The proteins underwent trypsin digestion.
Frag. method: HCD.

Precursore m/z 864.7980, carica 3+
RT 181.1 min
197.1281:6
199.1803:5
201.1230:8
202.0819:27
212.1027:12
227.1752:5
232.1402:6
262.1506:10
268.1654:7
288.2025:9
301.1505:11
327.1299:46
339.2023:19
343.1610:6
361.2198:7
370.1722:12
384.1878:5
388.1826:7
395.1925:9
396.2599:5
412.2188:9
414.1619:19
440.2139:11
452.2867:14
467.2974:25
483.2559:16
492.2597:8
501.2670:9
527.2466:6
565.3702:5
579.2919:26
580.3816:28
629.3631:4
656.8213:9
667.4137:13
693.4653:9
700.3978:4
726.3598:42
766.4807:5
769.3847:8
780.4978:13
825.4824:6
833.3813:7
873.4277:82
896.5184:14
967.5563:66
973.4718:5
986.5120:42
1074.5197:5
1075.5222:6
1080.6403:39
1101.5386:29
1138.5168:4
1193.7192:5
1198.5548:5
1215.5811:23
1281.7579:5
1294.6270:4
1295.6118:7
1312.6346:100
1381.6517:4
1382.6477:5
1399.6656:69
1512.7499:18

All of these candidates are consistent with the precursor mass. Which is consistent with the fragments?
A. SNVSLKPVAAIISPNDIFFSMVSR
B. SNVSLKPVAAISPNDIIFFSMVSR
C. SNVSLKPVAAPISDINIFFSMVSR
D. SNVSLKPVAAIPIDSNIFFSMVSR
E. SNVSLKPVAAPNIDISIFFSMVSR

A, which is SNVSLKPVAAIISPNDIFFSMVSR.

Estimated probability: 0.99
Annotation: PV internal 197.1281; II-28 internal 199.1803; SL internal 201.1230; b2 202.0819; PN internal 212.1027; II internal 227.1752; y2 262.1506; PVA internal 268.1654; b3 301.1505; PND internal 327.1299; PVAA internal 339.2023; NDI internal 343.1610; y3 361.2198; b4-18 370.1722; b4 388.1826; KPVA internal 396.2599; ISPN internal 412.2188; SPND internal 414.1619; PNDI internal 440.2139; PVAAI internal 452.2867; b5-18 483.2559; y4 492.2597; b5 501.2670; PVAAII internal 565.3702; y5 579.2919; b6 629.3631; y11^2 656.8213; y6 726.3598; b8 825.4824; y7 873.4277; b9 896.5184; b10 967.5563; y8 986.5120; b11 1080.6403; y9 1101.5386; b12 1193.7192; y10-17 1198.5548; y10 1215.5811; y11-18 1294.6270; y11-17 1295.6118; y11 1312.6346; y12-18 1381.6517; y12-17 1382.6477; y12 1399.6656; y13 1512.7499